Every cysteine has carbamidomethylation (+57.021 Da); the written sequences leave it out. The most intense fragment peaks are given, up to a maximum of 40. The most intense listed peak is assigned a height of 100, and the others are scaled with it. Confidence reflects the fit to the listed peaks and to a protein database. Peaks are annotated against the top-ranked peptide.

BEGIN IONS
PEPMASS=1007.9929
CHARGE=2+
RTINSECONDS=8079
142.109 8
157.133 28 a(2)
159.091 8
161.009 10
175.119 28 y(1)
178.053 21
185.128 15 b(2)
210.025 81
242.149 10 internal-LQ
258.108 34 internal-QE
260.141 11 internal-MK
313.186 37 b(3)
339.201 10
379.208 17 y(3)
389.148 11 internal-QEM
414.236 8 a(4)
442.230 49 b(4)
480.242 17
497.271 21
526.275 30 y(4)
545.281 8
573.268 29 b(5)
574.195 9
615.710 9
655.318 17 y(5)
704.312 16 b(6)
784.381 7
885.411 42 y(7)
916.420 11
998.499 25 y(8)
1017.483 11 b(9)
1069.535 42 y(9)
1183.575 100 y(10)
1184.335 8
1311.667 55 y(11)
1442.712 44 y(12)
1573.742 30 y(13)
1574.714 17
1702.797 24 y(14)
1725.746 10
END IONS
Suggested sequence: ALQEMMKNAITEEFGFR [near certain, 99%]
Chemical formula: C88H139N23O27S2
Calculated mass: 2013.9652 Da
Error: +3.0 ppm
Cleavages seen: 13 of 16
From protein: GTP-binding protein-like protein (LtaPh_2602600, A0A640KJ98)
Order not shown by the fragments: A1-L2, T11-E12, G15-F16

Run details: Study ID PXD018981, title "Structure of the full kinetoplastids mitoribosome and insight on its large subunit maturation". Species in the dataset: Leishmania tarentolae and Trypanosoma cruzi cruzi. For digestion, trypsin was used. Mass spectrometer: Q Exactive. Fragmentation method: HCD.